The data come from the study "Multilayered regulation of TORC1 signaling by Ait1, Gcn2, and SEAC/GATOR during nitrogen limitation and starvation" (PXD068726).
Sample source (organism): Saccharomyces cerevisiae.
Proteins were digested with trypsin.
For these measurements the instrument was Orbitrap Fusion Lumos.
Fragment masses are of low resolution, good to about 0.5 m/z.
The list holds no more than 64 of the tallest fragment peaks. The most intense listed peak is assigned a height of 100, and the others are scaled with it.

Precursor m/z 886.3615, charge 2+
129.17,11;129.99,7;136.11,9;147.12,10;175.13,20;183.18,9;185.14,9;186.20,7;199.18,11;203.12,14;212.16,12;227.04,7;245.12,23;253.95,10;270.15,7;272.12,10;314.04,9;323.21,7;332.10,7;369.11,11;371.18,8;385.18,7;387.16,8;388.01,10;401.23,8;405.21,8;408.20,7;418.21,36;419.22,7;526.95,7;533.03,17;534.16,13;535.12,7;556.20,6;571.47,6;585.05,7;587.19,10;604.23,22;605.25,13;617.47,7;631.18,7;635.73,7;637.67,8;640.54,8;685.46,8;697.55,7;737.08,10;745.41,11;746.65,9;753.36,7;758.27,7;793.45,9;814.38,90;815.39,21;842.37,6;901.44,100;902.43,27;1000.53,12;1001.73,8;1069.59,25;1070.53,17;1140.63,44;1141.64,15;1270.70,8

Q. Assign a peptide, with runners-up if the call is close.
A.
#1 DSSDEAS(+79.97)VSPIADNER [95%]

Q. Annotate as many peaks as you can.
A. 175.13 = y1 or a2; 185.14 = b2-18; 203.12 = b2; 272.12 = b3-18; 387.16 = b4-18; 401.23 = y3-17; 405.21 = b4; 418.21 = y3; 419.22 = y3 13C; 534.16 = b5; 587.19 = b6-18; 604.23 = y5; 605.25 = b6; 814.38 = y7; 815.39 = y7 13C; 901.44 = y8; 902.43 = y8 13C; 1000.53 = y9; 1069.59 = y10-98; 1140.63 = y11-98; 1141.64 = y11-98 13C

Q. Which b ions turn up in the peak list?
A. b2, b4, b5 and b6.

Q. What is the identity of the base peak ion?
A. m/z 901.44 represents y8, namely the last 8 residues (SPIADNER), charge 1+.

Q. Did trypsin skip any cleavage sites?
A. No, none.

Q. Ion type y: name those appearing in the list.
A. y3, y5, y7, y8 and y9.